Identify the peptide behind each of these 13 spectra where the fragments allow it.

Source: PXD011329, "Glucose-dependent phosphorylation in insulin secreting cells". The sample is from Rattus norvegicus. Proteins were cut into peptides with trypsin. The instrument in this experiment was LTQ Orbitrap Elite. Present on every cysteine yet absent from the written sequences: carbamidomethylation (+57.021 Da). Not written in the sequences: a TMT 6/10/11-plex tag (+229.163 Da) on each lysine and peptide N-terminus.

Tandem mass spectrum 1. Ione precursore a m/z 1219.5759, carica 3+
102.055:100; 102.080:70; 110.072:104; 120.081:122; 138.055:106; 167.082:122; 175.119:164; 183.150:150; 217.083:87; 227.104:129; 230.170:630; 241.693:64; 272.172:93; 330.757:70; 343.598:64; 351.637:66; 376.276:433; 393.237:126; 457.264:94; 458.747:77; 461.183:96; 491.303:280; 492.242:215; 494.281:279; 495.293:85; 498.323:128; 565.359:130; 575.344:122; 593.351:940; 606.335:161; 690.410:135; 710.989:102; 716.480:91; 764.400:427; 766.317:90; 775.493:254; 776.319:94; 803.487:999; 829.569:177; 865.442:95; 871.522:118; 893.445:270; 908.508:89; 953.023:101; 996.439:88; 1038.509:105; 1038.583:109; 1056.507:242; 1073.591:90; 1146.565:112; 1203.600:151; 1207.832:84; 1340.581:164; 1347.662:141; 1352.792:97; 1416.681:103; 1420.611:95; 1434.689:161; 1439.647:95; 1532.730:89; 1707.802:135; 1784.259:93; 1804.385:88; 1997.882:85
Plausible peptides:
1. YTVPLPS[Phospho]PVQDSENLSGESGSFYEGTDDK	80%
Precursor neutral mass: 3655.706 Da
Fragment ions: 102.06 [immonium E], 120.08 [immonium F], 217.08 [internal SE], 230.17 [cleaved tag], 376.28 [y_1+], 393.24 [b_1+], 461.18 [internal PS[Phospho]PV], 491.30 [y_2+], 494.28 [b_2+], 565.36 [a_3+], 575.34 [b_3-H2O+], 593.35 [b_3+], 606.34 [y_3+], 690.41 [b_4+], 764.40 [y_5+], 775.49 [a_5+], 803.49 [b_5+], 893.45 [y_6+], 1038.51 [y_7-H2O+], 1056.51 [y_7+]

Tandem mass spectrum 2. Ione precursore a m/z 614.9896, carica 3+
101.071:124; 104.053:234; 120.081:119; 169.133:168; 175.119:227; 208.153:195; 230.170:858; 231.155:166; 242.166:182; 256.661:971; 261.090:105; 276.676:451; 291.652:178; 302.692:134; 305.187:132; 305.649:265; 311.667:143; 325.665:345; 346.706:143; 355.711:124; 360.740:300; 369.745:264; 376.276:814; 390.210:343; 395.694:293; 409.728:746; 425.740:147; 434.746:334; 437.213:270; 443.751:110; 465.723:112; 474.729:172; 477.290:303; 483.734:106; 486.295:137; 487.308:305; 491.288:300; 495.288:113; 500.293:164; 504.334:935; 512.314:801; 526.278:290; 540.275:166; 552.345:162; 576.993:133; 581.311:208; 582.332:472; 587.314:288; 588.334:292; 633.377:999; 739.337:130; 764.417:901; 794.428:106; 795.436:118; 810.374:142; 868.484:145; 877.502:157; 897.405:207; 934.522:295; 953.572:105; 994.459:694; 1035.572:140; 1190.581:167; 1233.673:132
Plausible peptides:
1. RGS[Phospho]PTTGLMEQK	99%
Precursor mass error: -0.4 ppm; Matched intensity: 55%; Precursor neutral mass: 1841.947 Da
Fragment ions: 101.07 [immonium Q], 104.05 [immonium M], 230.17 [cleaved tag], 256.66 [b_3-H3PO4++], 261.09 [internal ME], 305.19 [b_4-H3PO4++], 305.65 [b_3++], 355.71 [b_5-H3PO4++], 376.28 [y_1+], 395.69 [b_5-H2O++], 434.75 [b_7-H3PO4++], 474.73 [b_7-H2O++], 483.73 [b_7++], 487.31 [y_2-NH3+], 491.29 [b_8-H3PO4++], 504.33 [y_2+], 512.31 [b_3-H3PO4+], 540.28 [b_8++], 582.33 [prec-H3PO4+++], 633.38 [y_3+], 764.42 [y_4+], 868.48 [b_7-H3PO4+], 877.50 [y_5+], 934.52 [y_6+], 1035.57 [y_7+], 1233.67 [y_9+]

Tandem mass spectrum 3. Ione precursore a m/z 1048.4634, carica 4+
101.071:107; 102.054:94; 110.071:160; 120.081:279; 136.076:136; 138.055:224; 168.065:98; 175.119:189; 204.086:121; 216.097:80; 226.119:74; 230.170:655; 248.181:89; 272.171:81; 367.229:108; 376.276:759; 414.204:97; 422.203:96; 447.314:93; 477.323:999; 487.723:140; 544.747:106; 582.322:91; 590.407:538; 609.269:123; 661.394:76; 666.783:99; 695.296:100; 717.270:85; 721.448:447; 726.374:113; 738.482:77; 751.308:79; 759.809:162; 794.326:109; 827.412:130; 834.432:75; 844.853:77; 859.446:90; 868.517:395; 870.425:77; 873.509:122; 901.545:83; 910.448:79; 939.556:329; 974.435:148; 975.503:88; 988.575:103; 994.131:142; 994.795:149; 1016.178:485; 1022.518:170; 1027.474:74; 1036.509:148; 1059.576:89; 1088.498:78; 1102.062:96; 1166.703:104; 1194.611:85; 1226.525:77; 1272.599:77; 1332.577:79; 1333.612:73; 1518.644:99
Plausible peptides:
1. HTNMNM[Oxidation]NEDGES[Phospho]TPSSPSEEHTATDNIAFMITK	40%
2. HTNMNM[Oxidation]NEDGEST[Phospho]PSSPSEEHTATDNIAFMITK	20%
3. HTNM[Oxidation]NMNEDGES[Phospho]TPSSPSEEHTATDNIAFMITK	15%
4. HTNMNM[Oxidation]NEDGESTPSS[Phospho]PSEEHTATDNIAFMITK	10%
Too few site-determining ions to place the modification firmly.
Precursor neutral mass: 4189.824 Da
Fragment ions (first sequence): 102.05 [immonium E], 110.07 [immonium H], 120.08 [immonium F], 216.10 [internal TN], 230.17 [cleaved tag], 367.23 [b_1+], 376.28 [y_1+], 414.20 [b_5++], 477.32 [y_2+], 487.72 [b_6++], 544.75 [b_7++], 582.32 [b_3+], 590.41 [y_3+], 609.27 [b_8++], 666.78 [b_9++], 695.30 [b_10++], 721.45 [y_4+], 751.31 [b_11-NH3++], 759.81 [b_11++], 794.33 [b_12-H3PO4++], 827.41 [b_5+], 844.85 [b_13-H3PO4++], 868.52 [y_5+], 910.45 [b_6-CH4SO+], 939.56 [y_6+], 974.44 [b_6+], 975.50 [y_15++], 1088.50 [b_7+], 1102.06 [y_18-H2O++], 1166.70 [y_8+], 1332.58 [b_9+], 1518.64 [b_11+]

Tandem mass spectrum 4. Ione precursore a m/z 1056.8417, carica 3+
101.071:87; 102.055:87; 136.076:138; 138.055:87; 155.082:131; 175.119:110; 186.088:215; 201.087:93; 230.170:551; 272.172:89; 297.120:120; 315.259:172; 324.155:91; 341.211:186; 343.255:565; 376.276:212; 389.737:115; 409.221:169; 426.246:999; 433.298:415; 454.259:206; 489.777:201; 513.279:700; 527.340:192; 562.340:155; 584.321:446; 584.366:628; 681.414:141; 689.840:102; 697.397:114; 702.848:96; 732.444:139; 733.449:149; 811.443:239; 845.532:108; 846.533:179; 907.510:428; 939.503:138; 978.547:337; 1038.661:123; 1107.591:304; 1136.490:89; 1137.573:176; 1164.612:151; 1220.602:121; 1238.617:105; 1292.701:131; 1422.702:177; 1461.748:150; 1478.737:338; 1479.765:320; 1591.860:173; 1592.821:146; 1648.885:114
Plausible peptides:
1. LPSGPPEAEGQADLGPSTS[Phospho]EQNLASPGPR	90%
2. LPSGPPEAEGQADLGPST[Phospho]SEQNLASPGPR	5%
Too few site-determining ions to place the modification firmly.
Precursor mass error: +1.8 ppm; Matched intensity: 67%; Precursor neutral mass: 3167.503 Da
Fragment ions (first sequence): 101.07 [immonium Q], 102.06 [immonium E], 155.08 [internal GP], 175.12 [y_1+], 186.09 [internal GQ], 201.09 [internal EA], 230.17 [cleaved tag], 272.17 [y_2+], 315.26 [a_1+], 324.16 [internal PPE], 343.26 [b_1+], 409.22 [y_4-NH3+], 426.25 [y_4+], 513.28 [y_5+], 527.34 [b_3+], 584.32 [y_6+], 584.37 [b_4+], 681.41 [b_5+], 697.40 [y_7+], 811.44 [y_8+], 907.51 [b_7+], 939.50 [y_9+], 978.55 [b_8+], 1107.59 [b_9+], 1137.57 [y_11-H3PO4+], 1164.61 [b_10+], 1238.62 [y_12-H3PO4+], 1422.70 [y_14-H3PO4+], 1478.74 [b_13+]

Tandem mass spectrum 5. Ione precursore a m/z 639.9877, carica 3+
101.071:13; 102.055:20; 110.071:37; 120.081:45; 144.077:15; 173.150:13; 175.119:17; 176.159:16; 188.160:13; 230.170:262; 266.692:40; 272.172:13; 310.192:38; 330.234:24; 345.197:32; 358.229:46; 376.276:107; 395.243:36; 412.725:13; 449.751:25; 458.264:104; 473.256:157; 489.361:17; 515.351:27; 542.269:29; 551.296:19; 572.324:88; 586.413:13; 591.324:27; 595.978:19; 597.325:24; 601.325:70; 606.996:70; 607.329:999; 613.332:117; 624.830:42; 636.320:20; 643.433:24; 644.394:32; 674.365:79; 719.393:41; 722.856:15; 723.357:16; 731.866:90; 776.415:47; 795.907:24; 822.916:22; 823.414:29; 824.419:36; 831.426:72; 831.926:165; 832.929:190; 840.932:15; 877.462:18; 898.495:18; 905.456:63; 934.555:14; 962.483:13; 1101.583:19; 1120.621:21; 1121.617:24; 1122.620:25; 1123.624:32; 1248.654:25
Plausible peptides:
1. QDVFGEGS[Phospho]QERK	99%
Precursor mass error: +0.7 ppm; Matched intensity: 63%; Precursor neutral mass: 1916.941 Da
Fragment ions: 101.07 [immonium Q], 102.06 [immonium E], 120.08 [immonium F], 230.17 [cleaved tag], 266.69 [y_2++], 330.23 [a_1+], 358.23 [b_1+], 376.28 [y_1+], 395.24 [y_4++], 458.26 [y_6-H3PO4++], 473.26 [b_2+], 515.35 [y_2-NH3+], 551.30 [y_8-H3PO4++], 572.32 [b_3+], 607.33 [prec-H3PO4+++], 624.83 [y_9-H3PO4++], 644.39 [y_3-NH3+], 674.37 [y_10-H3PO4++], 719.39 [b_4+], 722.86 [b_11-H3PO4++], 723.36 [y_10++], 776.42 [b_5+], 877.46 [a_6+], 905.46 [b_6+], 962.48 [b_7+], 1101.58 [y_8-H3PO4+], 1248.65 [y_9-H3PO4+]

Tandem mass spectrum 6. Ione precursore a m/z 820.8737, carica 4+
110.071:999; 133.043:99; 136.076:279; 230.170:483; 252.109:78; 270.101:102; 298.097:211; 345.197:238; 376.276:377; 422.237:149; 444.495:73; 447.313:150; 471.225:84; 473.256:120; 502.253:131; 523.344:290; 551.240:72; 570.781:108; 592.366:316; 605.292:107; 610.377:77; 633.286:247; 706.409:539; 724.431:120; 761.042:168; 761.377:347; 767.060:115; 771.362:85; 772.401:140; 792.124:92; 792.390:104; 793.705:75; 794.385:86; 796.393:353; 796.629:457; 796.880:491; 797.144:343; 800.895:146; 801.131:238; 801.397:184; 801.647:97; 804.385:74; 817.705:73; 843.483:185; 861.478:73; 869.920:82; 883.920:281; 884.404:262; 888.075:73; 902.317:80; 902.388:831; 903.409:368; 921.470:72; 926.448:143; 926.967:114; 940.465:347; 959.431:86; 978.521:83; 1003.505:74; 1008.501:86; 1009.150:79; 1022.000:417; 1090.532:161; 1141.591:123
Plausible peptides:
1. DQCPGDGPERPEAGAIYHCHNS[Phospho]FK	90%
Precursor mass error: +0.7 ppm; Matched intensity: 46%; Precursor neutral mass: 3279.466 Da
Fragment ions: 110.07 [immonium H], 133.04 [immonium C(cam)], 136.08 [immonium Y], 230.17 [cleaved tag], 252.11 [internal HN], 270.10 [internal HC-CO], 298.10 [internal HC], 345.20 [b_1+], 376.28 [y_1+], 422.24 [y_5-H3PO4++], 471.23 [y_5++], 473.26 [b_2+], 502.25 [y_6-H3PO4++], 523.34 [y_2+], 551.24 [y_6++], 570.78 [y_7-H3PO4++], 592.37 [y_3-H3PO4+], 605.29 [a_3+], 633.29 [b_3+], 706.41 [y_4-H3PO4+], 793.71 [y_18+++], 804.39 [y_4+], 902.39 [b_6+], 1003.51 [y_6-H3PO4+]

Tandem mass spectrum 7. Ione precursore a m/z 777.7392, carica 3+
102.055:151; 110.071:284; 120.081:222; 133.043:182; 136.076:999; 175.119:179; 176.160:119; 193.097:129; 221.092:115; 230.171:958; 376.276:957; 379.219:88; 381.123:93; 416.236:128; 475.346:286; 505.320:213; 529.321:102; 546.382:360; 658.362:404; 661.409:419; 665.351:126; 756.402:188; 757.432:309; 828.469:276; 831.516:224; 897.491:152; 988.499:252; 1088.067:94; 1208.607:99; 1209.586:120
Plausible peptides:
1. ADIEVACYGYEGIDAVK	99%
Precursor mass error: +3.8 ppm; Matched intensity: 77%; Precursor neutral mass: 2330.196 Da
Fragment ions: 102.06 [immonium E], 133.04 [immonium C(cam)], 136.08 [immonium Y], 193.10 [internal YG-CO], 221.09 [internal YG], 230.17 [cleaved tag], 376.28 [y_1+], 381.12 [internal CYG], 416.24 [b_2+], 475.35 [y_2+], 529.32 [b_3+], 546.38 [y_3+], 658.36 [b_4+], 661.41 [y_4+], 757.43 [b_5+], 828.47 [b_6+], 831.52 [y_6+], 988.50 [b_7+]

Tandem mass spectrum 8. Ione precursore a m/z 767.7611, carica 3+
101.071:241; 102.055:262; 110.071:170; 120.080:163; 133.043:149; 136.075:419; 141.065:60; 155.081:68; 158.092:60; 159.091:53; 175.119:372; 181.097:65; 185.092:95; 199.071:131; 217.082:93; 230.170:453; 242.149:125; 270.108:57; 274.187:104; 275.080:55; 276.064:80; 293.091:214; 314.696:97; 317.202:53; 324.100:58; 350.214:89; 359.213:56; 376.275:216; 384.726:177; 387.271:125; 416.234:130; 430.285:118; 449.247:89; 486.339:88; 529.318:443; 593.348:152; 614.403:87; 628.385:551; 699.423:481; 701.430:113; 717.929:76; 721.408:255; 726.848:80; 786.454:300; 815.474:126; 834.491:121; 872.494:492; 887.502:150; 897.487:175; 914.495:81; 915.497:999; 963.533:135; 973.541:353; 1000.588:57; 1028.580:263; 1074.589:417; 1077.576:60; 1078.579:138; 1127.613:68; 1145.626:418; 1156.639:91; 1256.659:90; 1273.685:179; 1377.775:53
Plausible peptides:
1. GELVASEIQATTGNSQVLVR	99%
Precursor mass error: +3.3 ppm; Matched intensity: 68%; Precursor neutral mass: 2300.261 Da
Fragment ions: 101.07 [immonium Q], 102.06 [immonium E], 158.09 [y_1-NH3+], 175.12 [y_1+], 199.07 [internal SE-H2O], 217.08 [internal SE], 230.17 [cleaved tag], 242.15 [internal IQ], 274.19 [y_2+], 387.27 [y_3+], 416.23 [b_2+], 486.34 [y_4+], 529.32 [b_3+], 614.40 [y_5+], 628.39 [b_4+], 699.42 [b_5+], 701.43 [y_6+], 786.45 [b_6+], 815.47 [y_7+], 872.49 [y_8+], 887.50 [a_7+], 897.49 [b_7-H2O+], 915.50 [b_7+], 973.54 [y_9+], 1000.59 [a_8+], 1028.58 [b_8+], 1074.59 [y_10+], 1127.61 [y_11-H2O+], 1145.63 [y_11+], 1156.64 [b_9+], 1256.66 [y_12-NH3+], 1273.69 [y_12+]

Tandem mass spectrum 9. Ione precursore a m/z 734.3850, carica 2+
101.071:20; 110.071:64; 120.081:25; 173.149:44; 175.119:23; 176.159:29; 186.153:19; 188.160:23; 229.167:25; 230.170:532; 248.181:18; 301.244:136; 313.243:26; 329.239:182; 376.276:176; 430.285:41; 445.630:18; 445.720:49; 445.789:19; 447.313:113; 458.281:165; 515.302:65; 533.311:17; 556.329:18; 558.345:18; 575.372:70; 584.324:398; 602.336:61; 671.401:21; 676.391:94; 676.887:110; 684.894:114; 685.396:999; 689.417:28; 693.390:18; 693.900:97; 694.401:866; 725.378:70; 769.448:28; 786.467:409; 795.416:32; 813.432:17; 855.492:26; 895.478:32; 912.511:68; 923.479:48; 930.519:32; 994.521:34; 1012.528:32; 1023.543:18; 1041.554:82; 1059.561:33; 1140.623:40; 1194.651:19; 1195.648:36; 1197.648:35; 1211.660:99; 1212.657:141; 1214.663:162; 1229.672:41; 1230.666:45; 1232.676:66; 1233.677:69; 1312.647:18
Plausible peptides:
1. VEGS[Phospho]PNQAK	99%
Precursor mass error: +1.3 ppm; Matched intensity: 58%; Precursor neutral mass: 1466.755 Da
Fragment ions: 101.07 [immonium Q], 230.17 [cleaved tag], 301.24 [a_1+], 329.24 [b_1+], 376.28 [y_1+], 430.29 [a_2+], 447.31 [y_2+], 458.28 [b_2+], 515.30 [b_3+], 558.35 [y_3-NH3+], 575.37 [y_3+], 584.32 [b_4-H3PO4+], 671.40 [y_4-H2O+], 685.40 [prec-H3PO4++], 689.42 [y_4+], 725.38 [prec-H2O++], 786.47 [y_5+], 795.42 [b_6-H3PO4+], 855.49 [y_6-H3PO4+], 912.51 [y_7-H3PO4+], 923.48 [b_7-H3PO4+], 994.52 [b_8-H3PO4+], 1041.55 [y_8-H3PO4+]

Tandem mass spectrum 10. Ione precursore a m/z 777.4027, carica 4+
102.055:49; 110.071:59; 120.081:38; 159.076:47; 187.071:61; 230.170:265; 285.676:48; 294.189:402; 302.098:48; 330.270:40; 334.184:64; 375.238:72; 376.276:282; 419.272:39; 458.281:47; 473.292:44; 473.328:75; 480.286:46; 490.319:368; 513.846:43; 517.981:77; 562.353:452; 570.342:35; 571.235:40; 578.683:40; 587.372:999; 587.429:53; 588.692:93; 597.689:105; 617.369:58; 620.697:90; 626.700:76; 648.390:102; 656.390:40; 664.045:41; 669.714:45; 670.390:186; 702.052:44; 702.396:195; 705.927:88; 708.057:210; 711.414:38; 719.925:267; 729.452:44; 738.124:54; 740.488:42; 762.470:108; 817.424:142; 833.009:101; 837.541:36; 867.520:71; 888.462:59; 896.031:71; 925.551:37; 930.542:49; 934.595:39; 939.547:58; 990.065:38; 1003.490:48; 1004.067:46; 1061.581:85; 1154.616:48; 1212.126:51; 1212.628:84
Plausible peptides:
1. KPARPNSEVLLS[Phospho]GSEDADDPNK	45%
2. KPARPNSEVLLSGS[Phospho]EDADDPNK	30%
3. KPARPNS[Phospho]EVLLSGSEDADDPNK	10%
Too few site-determining ions to place the modification firmly.
Precursor neutral mass: 3105.582 Da
Fragment ions (first sequence): 102.06 [immonium E], 230.17 [cleaved tag], 285.68 [y_3-NH3++], 294.19 [y_3++], 302.10 [internal DAD], 376.28 [y_1+], 473.29 [y_2-NH3+], 490.32 [y_2+], 570.34 [y_3-NH3+], 587.37 [y_3+], 587.43 [b_1+], 702.40 [y_4+], 817.42 [y_5+], 888.46 [y_6+], 1003.49 [y_7+]

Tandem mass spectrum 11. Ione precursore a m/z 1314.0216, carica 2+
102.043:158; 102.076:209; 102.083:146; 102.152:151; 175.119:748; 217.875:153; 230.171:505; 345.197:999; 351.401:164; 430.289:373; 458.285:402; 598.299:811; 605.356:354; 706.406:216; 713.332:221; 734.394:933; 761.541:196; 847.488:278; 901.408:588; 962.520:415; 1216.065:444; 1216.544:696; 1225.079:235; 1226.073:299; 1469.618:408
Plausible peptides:
1. DLFELDS[Phospho]S[Phospho]EGEDSTDFFER	80%
Precursor neutral mass: 2626.029 Da
Fragment ions: 175.12 [y_1+], 230.17 [cleaved tag], 345.20 [b_1+], 430.29 [a_2+], 458.29 [b_2+], 598.30 [y_4+], 605.36 [b_3+], 706.41 [a_4+], 713.33 [y_5+], 734.39 [b_4+], 847.49 [b_5+], 901.41 [y_7+], 962.52 [b_6+]

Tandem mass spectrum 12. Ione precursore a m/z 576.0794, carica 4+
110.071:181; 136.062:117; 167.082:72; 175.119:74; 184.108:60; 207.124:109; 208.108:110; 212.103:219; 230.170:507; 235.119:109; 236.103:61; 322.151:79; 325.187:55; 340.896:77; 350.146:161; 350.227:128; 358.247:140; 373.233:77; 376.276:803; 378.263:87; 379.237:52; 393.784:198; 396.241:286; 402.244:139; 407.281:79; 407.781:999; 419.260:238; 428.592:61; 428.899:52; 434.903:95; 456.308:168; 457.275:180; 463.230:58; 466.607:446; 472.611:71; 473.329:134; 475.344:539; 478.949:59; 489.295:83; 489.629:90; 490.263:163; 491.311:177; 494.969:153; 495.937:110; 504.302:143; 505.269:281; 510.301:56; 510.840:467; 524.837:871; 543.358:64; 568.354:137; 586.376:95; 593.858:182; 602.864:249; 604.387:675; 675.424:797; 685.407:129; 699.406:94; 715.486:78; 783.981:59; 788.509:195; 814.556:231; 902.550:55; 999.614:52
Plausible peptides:
1. KGAVPHSS[Phospho]PNLAEVK	98%
Precursor mass error: +1.0 ppm; Matched intensity: 62%; Precursor neutral mass: 2300.288 Da
Fragment ions: 110.07 [immonium H], 184.11 [internal PN-CO], 207.12 [internal PH-CO], 212.10 [internal PN], 230.17 [cleaved tag], 235.12 [internal PH], 322.15 [internal PHS], 325.19 [internal PNL], 350.23 [b_6+++], 358.25 [b_3++], 376.28 [y_1+], 379.24 [b_7+++], 407.78 [b_4++], 434.90 [b_8+++], 456.31 [b_5++], 475.34 [y_2+], 505.27 [b_10+++], 524.84 [b_6++], 568.35 [b_7++], 586.38 [y_3-H2O+], 602.86 [b_8-H3PO4++], 604.39 [y_3+], 675.42 [y_4+], 715.49 [b_3+], 788.51 [y_5+], 814.56 [b_4+], 902.55 [y_6+]

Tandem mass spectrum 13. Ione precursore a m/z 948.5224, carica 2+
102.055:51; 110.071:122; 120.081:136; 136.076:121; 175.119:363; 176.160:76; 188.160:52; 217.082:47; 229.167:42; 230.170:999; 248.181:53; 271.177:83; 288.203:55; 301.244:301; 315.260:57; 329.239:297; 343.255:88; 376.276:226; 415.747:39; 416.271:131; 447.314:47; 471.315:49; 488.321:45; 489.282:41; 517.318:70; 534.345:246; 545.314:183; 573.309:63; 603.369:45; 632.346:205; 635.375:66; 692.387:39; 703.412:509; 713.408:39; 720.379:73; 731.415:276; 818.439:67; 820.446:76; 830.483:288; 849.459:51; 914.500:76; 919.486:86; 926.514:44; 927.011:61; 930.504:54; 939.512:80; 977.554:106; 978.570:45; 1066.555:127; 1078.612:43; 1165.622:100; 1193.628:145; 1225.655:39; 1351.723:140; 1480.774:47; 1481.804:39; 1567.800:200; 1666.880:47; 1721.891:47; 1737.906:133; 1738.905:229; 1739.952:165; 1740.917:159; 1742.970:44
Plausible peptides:
1. VSESVVFTDTNSILR	99%
Precursor mass error: +5.2 ppm; Matched intensity: 64%; Precursor neutral mass: 1895.030 Da
Fragment ions: 102.06 [immonium E], 120.08 [immonium F], 175.12 [y_1+], 217.08 [internal SE], 230.17 [cleaved tag], 271.18 [y_2-NH3+], 288.20 [y_2+], 301.24 [a_1+], 329.24 [b_1+], 416.27 [b_2+], 488.32 [y_4+], 517.32 [a_3+], 545.31 [b_3+], 632.35 [b_4+], 703.41 [y_6+], 713.41 [b_5-H2O+], 731.42 [b_5+], 818.44 [y_7+], 830.48 [b_6+], 919.49 [y_8+], 939.51 [prec-H2O++], 977.55 [b_7+], 1066.56 [y_9+], 1165.62 [y_10+], 1193.63 [b_9+], 1351.72 [y_12+], 1480.77 [y_13+], 1567.80 [y_14+]